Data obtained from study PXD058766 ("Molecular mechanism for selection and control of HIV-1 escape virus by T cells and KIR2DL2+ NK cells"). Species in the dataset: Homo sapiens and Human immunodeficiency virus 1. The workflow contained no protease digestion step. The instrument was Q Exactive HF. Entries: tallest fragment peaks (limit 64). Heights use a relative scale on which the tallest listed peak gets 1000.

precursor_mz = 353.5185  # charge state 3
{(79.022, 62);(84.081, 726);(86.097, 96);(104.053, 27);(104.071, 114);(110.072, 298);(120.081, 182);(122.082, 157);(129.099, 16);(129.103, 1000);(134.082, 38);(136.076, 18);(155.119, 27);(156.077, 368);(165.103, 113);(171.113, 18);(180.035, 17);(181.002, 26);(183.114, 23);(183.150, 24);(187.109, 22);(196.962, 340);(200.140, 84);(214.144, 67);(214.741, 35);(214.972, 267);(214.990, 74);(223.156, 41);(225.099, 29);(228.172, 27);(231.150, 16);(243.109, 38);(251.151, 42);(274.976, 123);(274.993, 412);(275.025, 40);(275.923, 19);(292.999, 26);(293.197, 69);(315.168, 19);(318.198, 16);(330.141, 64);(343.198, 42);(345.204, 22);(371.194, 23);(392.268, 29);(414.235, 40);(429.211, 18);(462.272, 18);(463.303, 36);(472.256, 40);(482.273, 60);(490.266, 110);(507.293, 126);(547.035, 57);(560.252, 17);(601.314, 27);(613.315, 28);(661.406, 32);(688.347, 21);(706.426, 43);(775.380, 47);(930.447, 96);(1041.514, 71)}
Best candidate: KVRDMVSSH (confidence 99%)
Share of listed intensity explained: 29%
Backbone bonds with an ion: 7 of 8
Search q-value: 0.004
Source protein: AFG2-interacting ribosome maturation factor (AIRIM, Q9NX04)
Location: 97-105
Organism: Homo sapiens
Fragment annotation:
immonium K-NH3: 84.081
y1: 156.077
immonium H: 110.072
y8: 930.447
y3: 330.141
b4-NH3: 482.273
y2: 243.109
y2-H2O: 225.099
b5-NH3: 613.315
b2: 228.172
immonium M: 104.053
y4: 429.211
y5: 560.252